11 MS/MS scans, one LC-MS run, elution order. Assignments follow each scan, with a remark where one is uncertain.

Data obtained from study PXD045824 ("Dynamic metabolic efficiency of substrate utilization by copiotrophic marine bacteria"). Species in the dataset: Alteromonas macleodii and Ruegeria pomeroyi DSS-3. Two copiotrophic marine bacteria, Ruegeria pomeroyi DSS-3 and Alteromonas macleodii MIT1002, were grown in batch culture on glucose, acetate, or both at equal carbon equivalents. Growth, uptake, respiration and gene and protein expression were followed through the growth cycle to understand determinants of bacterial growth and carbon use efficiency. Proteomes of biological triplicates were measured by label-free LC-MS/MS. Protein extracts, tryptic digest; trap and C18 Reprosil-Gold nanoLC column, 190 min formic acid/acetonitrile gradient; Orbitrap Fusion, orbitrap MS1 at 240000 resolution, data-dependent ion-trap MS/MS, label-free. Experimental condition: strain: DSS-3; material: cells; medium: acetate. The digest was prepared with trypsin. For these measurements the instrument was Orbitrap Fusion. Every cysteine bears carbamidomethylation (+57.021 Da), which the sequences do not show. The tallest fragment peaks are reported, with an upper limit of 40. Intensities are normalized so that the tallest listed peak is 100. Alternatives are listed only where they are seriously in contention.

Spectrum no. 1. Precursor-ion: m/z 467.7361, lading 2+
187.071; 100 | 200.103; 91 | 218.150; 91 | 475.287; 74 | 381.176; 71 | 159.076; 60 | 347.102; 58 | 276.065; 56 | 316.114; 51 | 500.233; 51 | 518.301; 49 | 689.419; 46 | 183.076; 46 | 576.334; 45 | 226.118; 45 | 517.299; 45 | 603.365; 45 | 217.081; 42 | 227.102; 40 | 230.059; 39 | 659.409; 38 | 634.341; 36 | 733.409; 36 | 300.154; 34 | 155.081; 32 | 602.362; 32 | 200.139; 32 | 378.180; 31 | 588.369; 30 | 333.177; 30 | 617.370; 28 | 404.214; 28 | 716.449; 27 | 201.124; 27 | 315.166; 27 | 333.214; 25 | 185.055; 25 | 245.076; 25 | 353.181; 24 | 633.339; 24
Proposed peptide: CDAIAASVK (99%)
PTMs: only the fixed ones
Calculated mass: 933.4590 Da
Precursor mass error: -1.4 ppm
Share of listed intensity explained: 16%
Protein: Saccharopine dehydrogenase (SPO0601, Q5LVU4)
Species: Ruegeria pomeroyi
Order not shown by the fragments: C1-D2, S7-K9
Interpreted peaks: {"b(2)": 276.065, "y(3)": 333.214, "b(3)": 347.102, "y(5)": 475.287, "y(6)": 588.369, "y(7)": 659.409}
Another precursor seems to contribute: ADEVLADAK (2+), giving b(2) 187.071, y(2) 218.150, b(3) 316.114, y(3) 333.177, y(4) 404.214, y(5) 517.299

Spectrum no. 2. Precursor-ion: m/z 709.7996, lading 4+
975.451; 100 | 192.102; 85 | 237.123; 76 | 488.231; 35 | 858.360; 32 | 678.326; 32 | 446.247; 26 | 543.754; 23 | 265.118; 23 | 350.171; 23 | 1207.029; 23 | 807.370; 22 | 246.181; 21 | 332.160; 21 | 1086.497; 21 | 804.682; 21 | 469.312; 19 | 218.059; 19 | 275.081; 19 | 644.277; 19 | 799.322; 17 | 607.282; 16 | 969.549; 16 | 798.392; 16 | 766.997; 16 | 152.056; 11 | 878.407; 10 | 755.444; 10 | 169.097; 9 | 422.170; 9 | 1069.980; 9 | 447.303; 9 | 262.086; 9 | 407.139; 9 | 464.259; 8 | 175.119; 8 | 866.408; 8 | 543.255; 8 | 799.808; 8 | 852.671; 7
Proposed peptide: YTCGGCGEGYHDTFKQPAEAGKCDK (90%)
PTMs: only the fixed ones
Calculated mass: 2835.1687 Da
Precursor mass error: +0.2 ppm
Share of listed intensity explained: 54%
Protein: Adenylate kinase (adk-2, Q5LSF6)
Species: Ruegeria pomeroyi
Order not shown by the fragments: Y1-T2, G4-Y10, H11-Q16, G21-K22, C23-K25
Interpreted peaks: {"int. PA": 169.097, "int. CG": 218.059, "a(2)": 237.123, "int. TC": 262.086, "b(2)": 265.118, "int. CGG": 275.081, "b(3)-H2O": 407.139, "y(3)": 422.170, "y(9)^2+": 488.231, "y(10)-H2O^2+": 543.255, "y(10)-NH3^2+": 543.754, "y(5)": 607.282, "y(6)": 678.326, "y(22)^3+": 804.682, "y(7)": 807.370, "y(15)^2+": 866.408, "y(8)": 878.407, "y(9)": 975.451, "y(10)-NH3": 1086.497}

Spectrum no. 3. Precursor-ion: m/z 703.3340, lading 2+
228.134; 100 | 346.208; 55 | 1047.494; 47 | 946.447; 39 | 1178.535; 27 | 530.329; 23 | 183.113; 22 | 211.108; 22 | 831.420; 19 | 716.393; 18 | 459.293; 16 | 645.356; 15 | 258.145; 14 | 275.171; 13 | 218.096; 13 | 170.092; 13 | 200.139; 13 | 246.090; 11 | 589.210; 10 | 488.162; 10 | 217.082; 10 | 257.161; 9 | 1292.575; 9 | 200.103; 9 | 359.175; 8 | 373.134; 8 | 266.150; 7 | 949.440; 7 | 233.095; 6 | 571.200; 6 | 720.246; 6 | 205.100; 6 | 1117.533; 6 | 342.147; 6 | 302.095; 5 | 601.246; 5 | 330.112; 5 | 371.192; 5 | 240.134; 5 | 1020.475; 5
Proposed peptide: INMTDDADAIAQK (99%)
PTMs: none
Calculated mass: 1404.6555 Da
Precursor mass error: -1.5 ppm
Share of listed intensity explained: 82%
Protein: Tryptophan--tRNA ligase (trpS, Q5LWF0)
Species: Ruegeria pomeroyi
Order not shown by the fragments: Q12-K13
Interpreted peaks: {"int. AQ": 200.103, "a(2)": 200.139, "int. MT-CO": 205.100, "b(2)-NH3": 211.108, "int. TD": 217.082, "int. NM-CO": 218.096, "b(2)": 228.134, "int. MT": 233.095, "int. NM": 246.090, "y(2)-H2O": 257.161, "y(2)-NH3": 258.145, "y(2)": 275.171, "b(3)-NH3": 342.147, "y(3)": 346.208, "b(3)": 359.175, "int. ADAI": 371.192, "int. DADA": 373.134, "y(4)": 459.293, "y(5)": 530.329, "y(6)": 645.356, "y(7)": 716.393, "y(8)": 831.420, "y(9)": 946.447, "y(10)": 1047.494, "y(11)": 1178.535, "y(12)": 1292.575}

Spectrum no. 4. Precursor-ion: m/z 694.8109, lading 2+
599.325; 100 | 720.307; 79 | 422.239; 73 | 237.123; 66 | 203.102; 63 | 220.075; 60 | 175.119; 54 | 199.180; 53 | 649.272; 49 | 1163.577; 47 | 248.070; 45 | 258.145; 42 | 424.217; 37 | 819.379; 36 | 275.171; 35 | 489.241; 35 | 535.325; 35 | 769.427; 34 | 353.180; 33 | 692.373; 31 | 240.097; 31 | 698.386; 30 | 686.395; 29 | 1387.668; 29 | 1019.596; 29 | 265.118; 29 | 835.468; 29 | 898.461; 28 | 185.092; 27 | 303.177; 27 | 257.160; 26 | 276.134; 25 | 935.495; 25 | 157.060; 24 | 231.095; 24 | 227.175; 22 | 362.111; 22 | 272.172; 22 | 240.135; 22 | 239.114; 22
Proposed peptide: CSNEEAYLFQK (99%)
PTMs: only the fixed ones
Calculated mass: 1387.6078 Da
Precursor mass error: -0.4 ppm
Share of listed intensity explained: 28%
Order not shown by the fragments: C1-S2, Q10-K11
Interpreted peaks: {"a(2)": 220.075, "b(2)": 248.070, "y(2)-H2O": 257.160, "y(2)-NH3": 258.145, "y(2)": 275.171, "b(3)": 362.111, "y(3)": 422.239, "y(4)": 535.325, "y(5)": 698.386, "y(6)": 769.427, "y(7)": 898.461}

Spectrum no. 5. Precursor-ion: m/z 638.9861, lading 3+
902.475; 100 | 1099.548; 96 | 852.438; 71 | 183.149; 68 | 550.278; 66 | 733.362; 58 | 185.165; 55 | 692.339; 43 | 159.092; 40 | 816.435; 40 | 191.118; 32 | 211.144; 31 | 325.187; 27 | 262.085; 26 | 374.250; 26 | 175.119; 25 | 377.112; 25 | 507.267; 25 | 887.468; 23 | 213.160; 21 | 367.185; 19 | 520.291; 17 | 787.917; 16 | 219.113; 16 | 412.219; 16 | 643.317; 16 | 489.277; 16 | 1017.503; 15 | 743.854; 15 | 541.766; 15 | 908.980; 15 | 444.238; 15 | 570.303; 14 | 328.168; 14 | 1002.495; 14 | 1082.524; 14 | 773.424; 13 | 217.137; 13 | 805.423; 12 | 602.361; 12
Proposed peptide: FAPLNSWPDNGNLDKAR (99%)
PTMs: none
Calculated mass: 1913.9384 Da
Precursor mass error: -1.0 ppm
Share of listed intensity explained: 41%
Protein: Catalase-peroxidase (katG, Q5LLG6)
Species: Ruegeria pomeroyi
Order not shown by the fragments: F1-A2, P3-L4, N5-S6, G11-N12, K15-A16
Interpreted peaks: {"immonium W": 159.092, "y(1)": 175.119, "a(2)": 191.118, "b(2)": 219.113, "int. PLN": 325.187, "y(3)": 374.250, "int. PLNS": 412.219, "y(8)^2+": 444.238, "y(4)": 489.277, "y(10)-NH3^2+": 541.766, "y(10)^2+": 550.278, "y(5)": 602.361, "y(11)^2+": 643.317, "y(13)^2+": 743.854, "y(7)": 773.424, "y(8)": 887.468, "y(9)": 1002.495, "y(10)-NH3": 1082.524, "y(10)": 1099.548}
Another precursor seems to contribute: M[+15.9949]NDPIGDMLTR (2+), giving b(2) 262.085, b(3) 377.112, y(4) 520.291, y(6) 692.339, y(7) 805.423, y(8) 902.475, y(9) 1017.503

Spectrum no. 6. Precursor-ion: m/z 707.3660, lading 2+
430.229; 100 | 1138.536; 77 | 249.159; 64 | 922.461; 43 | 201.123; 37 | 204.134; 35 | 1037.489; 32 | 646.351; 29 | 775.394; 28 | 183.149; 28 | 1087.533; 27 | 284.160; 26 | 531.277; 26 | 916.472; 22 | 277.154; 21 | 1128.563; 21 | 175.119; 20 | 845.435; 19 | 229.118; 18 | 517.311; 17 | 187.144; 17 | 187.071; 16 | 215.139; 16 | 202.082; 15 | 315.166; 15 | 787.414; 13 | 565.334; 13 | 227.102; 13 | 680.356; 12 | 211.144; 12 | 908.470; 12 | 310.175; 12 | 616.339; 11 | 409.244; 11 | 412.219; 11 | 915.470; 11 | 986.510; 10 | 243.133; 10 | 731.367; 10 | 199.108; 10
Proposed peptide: ATLGYDIDGVVYK (90%)
PTMs: none
Calculated mass: 1412.7187 Da
Precursor mass error: -0.9 ppm
Share of listed intensity explained: 9%
Protein: DNA ligase (ligA, Q5LST6)
Species: Ruegeria pomeroyi
Order not shown by the fragments: A1-L3, G4-Y5, D6-I7, G9-V10, Y12-K13
Interpreted peaks: {"y(2)": 310.175, "y(3)": 409.244, "y(5)": 565.334, "y(6)": 680.356, "y(8)": 908.470, "y(10)": 1128.563}
Another precursor seems to contribute: LYTDFEEATGIR (2+), giving y(1) 175.119, b(2) 277.154, y(5) 517.311, y(6) 646.351, y(7) 775.394, y(8) 922.461, y(9) 1037.489, y(10) 1138.536

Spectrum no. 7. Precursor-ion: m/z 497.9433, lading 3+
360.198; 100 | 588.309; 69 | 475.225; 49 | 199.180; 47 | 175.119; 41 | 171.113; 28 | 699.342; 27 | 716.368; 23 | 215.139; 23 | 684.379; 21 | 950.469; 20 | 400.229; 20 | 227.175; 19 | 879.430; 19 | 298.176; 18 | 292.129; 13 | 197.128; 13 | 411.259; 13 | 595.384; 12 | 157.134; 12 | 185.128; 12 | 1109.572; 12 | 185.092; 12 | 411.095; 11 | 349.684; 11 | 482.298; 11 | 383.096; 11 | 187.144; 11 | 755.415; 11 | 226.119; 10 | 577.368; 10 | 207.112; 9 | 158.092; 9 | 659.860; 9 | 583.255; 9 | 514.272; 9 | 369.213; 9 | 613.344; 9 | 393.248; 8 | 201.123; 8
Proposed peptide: LLTTIAYQLDGQR (99%)
PTMs: none
Calculated mass: 1490.8093 Da
Precursor mass error: -0.8 ppm
Share of listed intensity explained: 69%
Protein: Glycerol kinase (glpK, Q5LWR1)
Species: Ruegeria pomeroyi
Order not shown by the fragments: T3-I5, G11-Q12
Interpreted peaks: {"int. IA-CO": 157.134, "y(1)-NH3": 158.092, "y(1)": 175.119, "int. IA": 185.128, "int. LT-CO": 187.144, "int. LT-H2O": 197.128, "a(2)": 199.180, "int. LT": 215.139, "b(2)": 227.175, "int. YQ": 292.129, "y(6)-H2O^2+": 349.684, "y(3)": 360.198, "b(4)-H2O": 411.259, "y(4)": 475.225, "y(5)": 588.309, "b(6)-H2O": 595.384, "y(6)-NH3": 699.342, "y(6)": 716.368, "y(7)": 879.430, "y(8)": 950.469}

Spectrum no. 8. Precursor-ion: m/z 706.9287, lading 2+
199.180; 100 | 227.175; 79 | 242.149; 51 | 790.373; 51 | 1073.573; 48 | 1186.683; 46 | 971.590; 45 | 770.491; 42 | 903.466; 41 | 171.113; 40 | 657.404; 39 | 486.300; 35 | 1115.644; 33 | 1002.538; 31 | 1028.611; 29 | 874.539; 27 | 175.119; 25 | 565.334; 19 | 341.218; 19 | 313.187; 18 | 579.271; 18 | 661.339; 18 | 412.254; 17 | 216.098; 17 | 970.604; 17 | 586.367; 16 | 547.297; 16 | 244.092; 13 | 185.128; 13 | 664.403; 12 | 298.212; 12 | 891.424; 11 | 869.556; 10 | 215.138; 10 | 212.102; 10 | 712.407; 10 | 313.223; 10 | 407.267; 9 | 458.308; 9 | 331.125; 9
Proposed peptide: LLASGPPLVYAAIK (99%)
PTMs: none
Calculated mass: 1411.8439 Da
Precursor mass error: -0.7 ppm
Share of listed intensity explained: 45%
Protein: Carnitinyl-CoA dehydratase (caiD-2, Q5LKU4)
Species: Ruegeria pomeroyi
Order not shown by the fragments: P7-L8, Y10-K14
Interpreted peaks: {"int. LA": 185.128, "a(2)": 199.180, "int. ASG": 216.098, "b(2)": 227.175, "b(3)": 298.212, "y(3)-H2O": 313.223, "int. PPLV": 407.267, "y(9)^2+": 486.300, "y(5)": 565.334, "y(6)": 664.403, "y(8)": 874.539, "y(9)": 971.590, "y(10)": 1028.611, "y(11)": 1115.644, "y(12)": 1186.683}

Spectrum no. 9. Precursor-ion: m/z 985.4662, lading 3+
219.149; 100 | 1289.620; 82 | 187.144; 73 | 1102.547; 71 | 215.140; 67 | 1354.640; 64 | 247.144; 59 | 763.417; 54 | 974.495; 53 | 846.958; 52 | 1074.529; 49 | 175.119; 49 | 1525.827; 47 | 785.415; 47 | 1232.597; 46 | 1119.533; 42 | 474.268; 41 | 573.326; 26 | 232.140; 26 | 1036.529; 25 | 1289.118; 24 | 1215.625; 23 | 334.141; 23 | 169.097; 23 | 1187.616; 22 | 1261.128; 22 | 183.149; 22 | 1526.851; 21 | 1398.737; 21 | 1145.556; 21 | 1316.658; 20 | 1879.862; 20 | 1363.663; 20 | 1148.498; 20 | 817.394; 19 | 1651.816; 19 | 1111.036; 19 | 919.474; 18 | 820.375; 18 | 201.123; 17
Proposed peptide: FVMGGELEYDRVNNDLGAGGGTLDEIGR (90%)
PTMs: none
Calculated mass: 2953.3876 Da
Precursor mass error: -3.7 ppm
Share of listed intensity explained: 39%
Protein: Outer membrane protein, putative (SPO2133, Q5LRJ4)
Species: Ruegeria pomeroyi
Order not shown by the fragments: F1-V2, G4-L7, E8-D15, G17-A18, G19-D24, E25-I26
Interpreted peaks: {"y(1)": 175.119, "a(2)": 219.149, "y(2)": 232.140, "b(2)": 247.144, "y(4)": 474.268, "y(7)-H2O": 785.415, "y(10)": 974.495, "y(12)": 1102.547, "y(21)^2+": 1111.036, "y(13)": 1215.625, "y(25)^2+": 1289.118, "y(26)^2+": 1354.640}

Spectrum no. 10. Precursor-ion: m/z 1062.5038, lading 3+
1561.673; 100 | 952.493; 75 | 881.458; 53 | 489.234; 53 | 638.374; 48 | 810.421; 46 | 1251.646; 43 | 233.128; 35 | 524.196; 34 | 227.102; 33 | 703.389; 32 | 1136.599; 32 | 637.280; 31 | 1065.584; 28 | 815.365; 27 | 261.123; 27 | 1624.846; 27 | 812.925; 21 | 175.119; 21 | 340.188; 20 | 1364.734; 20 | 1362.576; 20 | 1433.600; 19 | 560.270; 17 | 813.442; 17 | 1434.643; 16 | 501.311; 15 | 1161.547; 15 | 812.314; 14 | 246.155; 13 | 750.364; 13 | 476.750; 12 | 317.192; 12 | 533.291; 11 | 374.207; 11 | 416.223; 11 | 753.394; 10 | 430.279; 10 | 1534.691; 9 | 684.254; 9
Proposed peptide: [-17.0265]-QDAPELIDSHASDAQPYLDALAAGDHALAAR (99%)
PTMs: cyclisation to pyroglutamate on the N-terminus
Calculated mass: 3184.5061 Da
Precursor mass error: -5.2 ppm
Share of listed intensity explained: 86%
Protein: Hydrolase, alpha/beta fold family (SPO3157, Q5LNP6)
Species: Ruegeria pomeroyi
Order not shown by the fragments: Q1-E5, D8-D13, P16-Y17
Interpreted peaks: {"y(1)": 175.119, "int. PE": 227.102, "int. PY-CO": 233.128, "y(2)": 246.155, "int. PY": 261.123, "y(3)": 317.192, "int. PEL": 340.188, "int. PYL": 374.207, "y(4)": 430.279, "y(10)^2+": 476.750, "int. PYLD": 489.234, "y(5)": 501.311, "b(5)": 524.196, "y(11)^2+": 533.291, "int. PYLDA": 560.270, "b(6)": 637.280, "y(6)": 638.374, "b(7)": 750.364, "y(7)": 753.394, "y(8)": 810.421, "y(16)^2+": 812.925, "y(9)": 881.458, "y(10)": 952.493, "y(11)": 1065.584, "y(12)": 1136.599, "y(13)": 1251.646, "b(13)": 1362.576, "y(14)": 1364.734, "b(14)": 1433.600, "b(15)": 1561.673, "y(16)": 1624.846}

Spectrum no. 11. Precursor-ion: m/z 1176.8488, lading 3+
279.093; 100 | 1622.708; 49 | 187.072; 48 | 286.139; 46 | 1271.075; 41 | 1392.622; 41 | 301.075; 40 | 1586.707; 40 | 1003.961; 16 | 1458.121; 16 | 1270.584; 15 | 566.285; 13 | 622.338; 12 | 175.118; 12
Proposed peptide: DAVAGSNMNEGGSYGIHYSYDLGGGASFEAGYRR (60%)
Interpreted peaks: {"y(1)": 175.118, "b(2)": 187.072, "b(3)": 286.139, "y(5)": 622.338, "y(24)^2+": 1270.584, "y(24)^2+ isotope": 1271.075, "y(30)^2+": 1586.707}